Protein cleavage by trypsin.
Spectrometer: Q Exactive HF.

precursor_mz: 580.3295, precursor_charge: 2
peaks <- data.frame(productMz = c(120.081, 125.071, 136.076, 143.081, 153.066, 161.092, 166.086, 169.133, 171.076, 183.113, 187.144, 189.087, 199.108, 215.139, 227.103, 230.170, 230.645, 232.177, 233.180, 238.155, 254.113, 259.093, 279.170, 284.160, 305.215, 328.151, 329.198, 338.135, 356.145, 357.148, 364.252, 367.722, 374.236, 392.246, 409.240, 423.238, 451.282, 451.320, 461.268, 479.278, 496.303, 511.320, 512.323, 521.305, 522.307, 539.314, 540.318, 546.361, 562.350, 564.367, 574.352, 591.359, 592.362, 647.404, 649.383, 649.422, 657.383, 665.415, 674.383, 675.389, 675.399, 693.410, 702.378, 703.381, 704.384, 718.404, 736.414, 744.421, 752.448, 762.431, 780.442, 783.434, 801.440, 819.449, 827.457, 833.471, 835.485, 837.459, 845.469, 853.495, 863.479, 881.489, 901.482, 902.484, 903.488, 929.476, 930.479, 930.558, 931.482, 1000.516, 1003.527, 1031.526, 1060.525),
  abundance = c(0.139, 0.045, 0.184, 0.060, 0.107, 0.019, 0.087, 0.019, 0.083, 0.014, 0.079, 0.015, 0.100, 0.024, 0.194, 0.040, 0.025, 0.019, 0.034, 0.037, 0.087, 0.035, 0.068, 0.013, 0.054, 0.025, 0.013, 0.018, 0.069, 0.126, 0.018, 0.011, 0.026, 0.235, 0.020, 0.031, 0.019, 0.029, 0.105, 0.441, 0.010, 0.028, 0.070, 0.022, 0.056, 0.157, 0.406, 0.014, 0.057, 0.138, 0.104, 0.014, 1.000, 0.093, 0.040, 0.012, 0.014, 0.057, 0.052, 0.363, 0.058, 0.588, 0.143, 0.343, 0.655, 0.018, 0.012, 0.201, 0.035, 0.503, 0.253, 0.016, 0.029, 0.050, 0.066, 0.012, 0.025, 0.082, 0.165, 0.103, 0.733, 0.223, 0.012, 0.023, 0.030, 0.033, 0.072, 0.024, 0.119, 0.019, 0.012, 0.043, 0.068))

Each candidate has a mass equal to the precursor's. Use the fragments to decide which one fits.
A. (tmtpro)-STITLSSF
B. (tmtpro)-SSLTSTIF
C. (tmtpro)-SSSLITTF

Candidate B: (tmtpro)-SSLTSTIF.

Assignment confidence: 0.99
Matched peaks:
* 592.362 = b3
* 863.479 = b6-H2O
* 693.410 = b4
* 762.431 = b5-H2O
* 479.278 = b2
* 780.442 = b5
* 392.246 = b1
* 881.489 = b6
* 120.081 = immonium F
* 564.367 = a3
* 461.268 = b2-H2O
* 574.352 = b3-H2O
* 853.495 = a6
* 166.086 = y1
* 171.076 = internal TS-H2O
* 187.144 = internal LT-CO
* 279.170 = y2
* 675.399 = b4-H2O
* 665.415 = a4
* 305.215 = tag ion
* 752.448 = a5
* 215.139 = internal LT
* 161.092 = internal TS-CO
* 451.282 = a2
* 364.252 = a1
* 189.087 = internal TS